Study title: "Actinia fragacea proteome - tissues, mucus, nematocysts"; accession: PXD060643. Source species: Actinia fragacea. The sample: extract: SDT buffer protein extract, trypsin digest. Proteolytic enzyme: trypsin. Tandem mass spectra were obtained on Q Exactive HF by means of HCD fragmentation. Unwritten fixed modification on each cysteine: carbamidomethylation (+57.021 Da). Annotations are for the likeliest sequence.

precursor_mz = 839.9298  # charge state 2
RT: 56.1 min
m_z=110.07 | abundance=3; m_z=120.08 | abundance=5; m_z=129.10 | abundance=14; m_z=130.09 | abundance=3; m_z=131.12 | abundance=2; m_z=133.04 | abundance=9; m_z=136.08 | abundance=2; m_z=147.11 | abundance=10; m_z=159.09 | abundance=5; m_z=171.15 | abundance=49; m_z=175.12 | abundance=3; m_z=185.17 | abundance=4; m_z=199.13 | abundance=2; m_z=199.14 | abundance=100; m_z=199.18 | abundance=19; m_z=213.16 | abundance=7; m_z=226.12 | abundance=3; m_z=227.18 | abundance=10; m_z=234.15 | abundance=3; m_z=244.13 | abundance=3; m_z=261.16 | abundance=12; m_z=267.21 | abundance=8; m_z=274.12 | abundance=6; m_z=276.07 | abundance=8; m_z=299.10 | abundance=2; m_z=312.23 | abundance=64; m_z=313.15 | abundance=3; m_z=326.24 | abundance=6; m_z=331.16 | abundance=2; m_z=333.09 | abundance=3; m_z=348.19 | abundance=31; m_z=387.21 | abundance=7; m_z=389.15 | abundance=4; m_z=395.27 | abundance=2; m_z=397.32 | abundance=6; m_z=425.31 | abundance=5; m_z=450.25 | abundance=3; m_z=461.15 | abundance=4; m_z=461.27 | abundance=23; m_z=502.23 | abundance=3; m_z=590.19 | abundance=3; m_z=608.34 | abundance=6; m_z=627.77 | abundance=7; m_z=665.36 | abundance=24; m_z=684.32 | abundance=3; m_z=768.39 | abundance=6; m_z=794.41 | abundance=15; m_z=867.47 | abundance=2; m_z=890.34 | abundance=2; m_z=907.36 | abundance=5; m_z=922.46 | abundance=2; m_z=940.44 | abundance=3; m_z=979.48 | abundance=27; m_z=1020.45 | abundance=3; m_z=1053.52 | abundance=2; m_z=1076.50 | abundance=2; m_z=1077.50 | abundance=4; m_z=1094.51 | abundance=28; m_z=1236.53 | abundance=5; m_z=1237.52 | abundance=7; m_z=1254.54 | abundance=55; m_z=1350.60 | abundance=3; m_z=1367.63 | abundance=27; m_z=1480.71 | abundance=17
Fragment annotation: 199.14 is b2+, 312.23 is b3+, 1254.54 is y11+, 171.15 is a2+, 348.19 is y3+, 1094.51 is y10+, 979.48 is y9+, 1367.63 is y12+, 665.36 is y6+, 461.27 is y4+, 199.18 is internal LL-CO, 1480.71 is y13+, 794.41 is y7+, 129.10 is y1-H2O+, 261.16 is y2+, 227.18 is internal LL, 147.11 is y1+, 133.04 is immonium C(cam), 276.07 is internal CD, 1237.52 is y11-NH3+, 213.16 is internal VL, 627.77 is y11++, 387.21 is internal LLC, 274.12 is internal LC, 608.34 is y5+, 397.32 is a4+, 326.24 is internal VLL, 425.31 is b4+, 1236.53 is y11-H2O+, 120.08 is immonium F, 185.17 is internal VL-CO, 389.15 is internal LCD, 461.15 is internal CDGQ, 130.09 is y1-NH3+, 244.13 is y2-NH3+, 502.23 is internal LLCD, 684.32 is y12++, 1350.60 is y12-NH3+, 333.09 is internal CDG, 922.46 is y8+, 331.16 is y3-NH3+, 1076.50 is y10-H2O+
Ranked matches: {"VVLLCDGQEGFLSNK": "99%"}
Molecular formula: C73H119N19O24S; Theoretical neutral mass: 1677.8396 Da; Share of listed intensity explained: 90%; Cleavages seen: 13 of 14; From protein: Spermatogenesis-associated protein 20-like (LOC116302051, A0A6P8IKZ6); Location: 735-749; Neutral mass: 1677.845 Da